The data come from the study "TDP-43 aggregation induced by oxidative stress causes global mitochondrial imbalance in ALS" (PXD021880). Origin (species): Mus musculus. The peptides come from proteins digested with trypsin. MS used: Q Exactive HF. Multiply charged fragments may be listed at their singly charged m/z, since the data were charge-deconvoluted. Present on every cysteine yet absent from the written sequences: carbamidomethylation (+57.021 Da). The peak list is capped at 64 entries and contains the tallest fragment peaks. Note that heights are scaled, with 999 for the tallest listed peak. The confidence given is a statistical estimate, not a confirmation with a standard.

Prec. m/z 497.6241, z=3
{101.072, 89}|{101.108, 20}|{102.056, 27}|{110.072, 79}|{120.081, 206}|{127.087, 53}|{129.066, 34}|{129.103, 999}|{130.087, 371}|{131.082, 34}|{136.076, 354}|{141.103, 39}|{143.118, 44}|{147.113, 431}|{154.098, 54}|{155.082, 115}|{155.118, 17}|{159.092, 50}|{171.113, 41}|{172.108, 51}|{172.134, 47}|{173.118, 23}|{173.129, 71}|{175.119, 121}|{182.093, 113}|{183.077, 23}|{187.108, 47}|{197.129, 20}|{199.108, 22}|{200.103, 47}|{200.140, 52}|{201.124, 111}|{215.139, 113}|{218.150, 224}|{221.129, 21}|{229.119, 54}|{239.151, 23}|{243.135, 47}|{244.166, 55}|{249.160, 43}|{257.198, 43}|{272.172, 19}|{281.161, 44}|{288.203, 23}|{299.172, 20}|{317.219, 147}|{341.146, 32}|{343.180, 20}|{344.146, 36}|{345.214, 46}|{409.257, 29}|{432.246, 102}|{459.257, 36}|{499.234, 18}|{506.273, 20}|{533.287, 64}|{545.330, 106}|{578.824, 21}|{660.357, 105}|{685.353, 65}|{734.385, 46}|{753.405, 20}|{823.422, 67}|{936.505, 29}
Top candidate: QAVKKLYDIDVAK - confident, 99%
Mods: none | Elemental formula: C68H115N17O20 | Bond coverage: 10 of 12 | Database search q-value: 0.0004 | From protein: Large ribosomal subunit protein uL23 (Rpl23a, P62751) | Species: Mus musculus
Assignments: y1+ (147.11); y2+ (218.15); y3+ (317.22); y4+ (432.25); y5+ (545.33); y6+ (660.36); y7+ (823.42); y8+ (936.51); b2+ (200.10); b3+ (299.17); y1-H2O+ (129.10); y1-NH3+ (130.09); y2-H2O+ (200.14); y2-NH3+ (201.12); b2-H2O+ (182.09); b2-NH3+ (183.08); b3-H2O+ (281.16); b4-H2O+ (409.26); b10-H2O++ (578.82); a1+ (101.07); a2+ (172.11); int AV-CO (143.12); int AV (171.11); int DI (229.12); int KK (257.20); int DID (344.15); K immonium (101.11); Y immonium (136.08)